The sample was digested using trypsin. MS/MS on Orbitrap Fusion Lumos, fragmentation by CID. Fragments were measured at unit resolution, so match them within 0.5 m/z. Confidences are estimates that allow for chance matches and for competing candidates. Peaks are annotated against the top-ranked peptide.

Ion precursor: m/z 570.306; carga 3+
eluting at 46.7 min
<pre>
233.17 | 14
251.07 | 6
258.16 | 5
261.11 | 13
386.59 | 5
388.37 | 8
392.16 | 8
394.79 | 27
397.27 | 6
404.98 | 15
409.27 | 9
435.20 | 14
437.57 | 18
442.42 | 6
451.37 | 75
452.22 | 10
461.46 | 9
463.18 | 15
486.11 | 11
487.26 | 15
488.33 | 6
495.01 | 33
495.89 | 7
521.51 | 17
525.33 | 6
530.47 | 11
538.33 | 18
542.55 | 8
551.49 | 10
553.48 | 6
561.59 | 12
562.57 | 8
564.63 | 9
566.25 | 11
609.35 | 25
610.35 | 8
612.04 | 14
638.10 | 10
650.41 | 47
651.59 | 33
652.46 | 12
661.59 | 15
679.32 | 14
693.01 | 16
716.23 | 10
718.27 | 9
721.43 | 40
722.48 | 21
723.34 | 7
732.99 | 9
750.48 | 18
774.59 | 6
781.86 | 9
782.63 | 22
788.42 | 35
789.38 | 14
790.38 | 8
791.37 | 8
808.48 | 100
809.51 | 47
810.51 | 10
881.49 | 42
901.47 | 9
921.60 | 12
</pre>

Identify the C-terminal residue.
Lysine, i.e. K.

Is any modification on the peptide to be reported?
None to report.

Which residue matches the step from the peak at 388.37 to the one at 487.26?
Gap: 98.89 | Match: valine (V) | Residue mass: 99.07

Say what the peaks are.
y3 +LQK	388.37
y4 +V	487.26
y5 +Y	650.41
y6 +A	721.43
y7 +S	808.48
y7++	404.98
y8 +I	921.60
y8++	461.46
y9++ +Q	525.33
y11++ +PQ	638.10
y12++ +R	716.23
b3 +DYR	435.20
b6 +PQQ	788.42
b6++	394.79
b7 +I	901.47
b7++	451.37
b8++ +S	495.01
b9++ +A	530.47
b10++ +Y	612.04
b11++ +V	661.59
b13++ +LQ	781.86
y2-NH3	258.16
b2-H2O	261.11
b7-H2O++	442.42
a2	251.07
precursor-H2O+++	564.63
y4 isotope	488.33
y6 isotope	722.48
b6 isotope	789.38
y7 isotope	809.51

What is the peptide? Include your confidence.
DYRPQQISAYVLQK [secure, 99%]

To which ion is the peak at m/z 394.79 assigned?
Peak at m/z 394.79, assigned b6++: the first 6 residues (DYRPQQ), charge 2+.